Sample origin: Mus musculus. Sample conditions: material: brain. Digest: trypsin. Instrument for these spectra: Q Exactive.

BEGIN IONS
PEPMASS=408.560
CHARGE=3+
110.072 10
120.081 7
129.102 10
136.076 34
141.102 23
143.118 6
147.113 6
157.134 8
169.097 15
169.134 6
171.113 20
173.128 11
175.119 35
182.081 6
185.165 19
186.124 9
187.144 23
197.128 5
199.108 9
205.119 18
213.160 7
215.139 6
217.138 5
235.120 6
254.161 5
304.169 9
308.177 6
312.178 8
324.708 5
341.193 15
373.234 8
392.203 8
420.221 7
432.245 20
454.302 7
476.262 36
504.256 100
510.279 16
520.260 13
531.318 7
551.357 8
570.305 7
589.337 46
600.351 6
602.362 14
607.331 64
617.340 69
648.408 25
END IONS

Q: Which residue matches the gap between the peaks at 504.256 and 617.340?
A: A gap of 113.084 fits leucine or isoleucine (L/I), residue mass 113.084.

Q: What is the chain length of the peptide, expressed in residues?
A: Peptide length = 10 residues.

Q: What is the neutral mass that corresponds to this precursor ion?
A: Evaluating 3 × (m/z − 1.00728) gives 1222.658 Da.

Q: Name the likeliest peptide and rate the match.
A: RPSYLPTPHR
ID confidence: 99%

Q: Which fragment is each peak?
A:
mz,ion
175.12,y1 +R
312.18,y2 +H
205.12,y3^2 +P
510.28,y4 +T
607.33,y5 +P
304.17,y5^2
254.16,b2 +RP
341.19,b3 +S
504.26,b4 +Y
617.34,b5 +L
392.20,y3-NH3
476.26,a4
171.11,internal PT-CO
199.11,internal PT
235.12,internal PH
110.07,imm(H)
136.08,imm(Y)